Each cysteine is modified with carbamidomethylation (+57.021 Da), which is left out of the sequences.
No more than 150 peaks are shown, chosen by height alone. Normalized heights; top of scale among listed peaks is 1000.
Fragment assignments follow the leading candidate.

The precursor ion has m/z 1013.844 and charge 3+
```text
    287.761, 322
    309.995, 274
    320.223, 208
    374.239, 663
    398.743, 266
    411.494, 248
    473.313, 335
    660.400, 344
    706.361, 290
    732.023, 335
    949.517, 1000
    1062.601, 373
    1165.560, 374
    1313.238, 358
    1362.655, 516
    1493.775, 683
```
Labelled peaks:
m/z 374.239: y3 +NLK
m/z 473.313: y4 +V
m/z 949.517: y8
m/z 1062.601: y9 +L
m/z 1493.775: y13
m/z 1362.655: b13
Best candidate: NNHFSM(ox)GLFGGIALAGTSWLNSQFVNLK
Assignment confidence: 60%
Alternative assignments: none in contention

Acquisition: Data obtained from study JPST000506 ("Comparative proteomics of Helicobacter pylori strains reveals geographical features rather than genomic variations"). Recorded for this sample: organism: Helicobacter pylori. The peptides result from digestion with trypsin.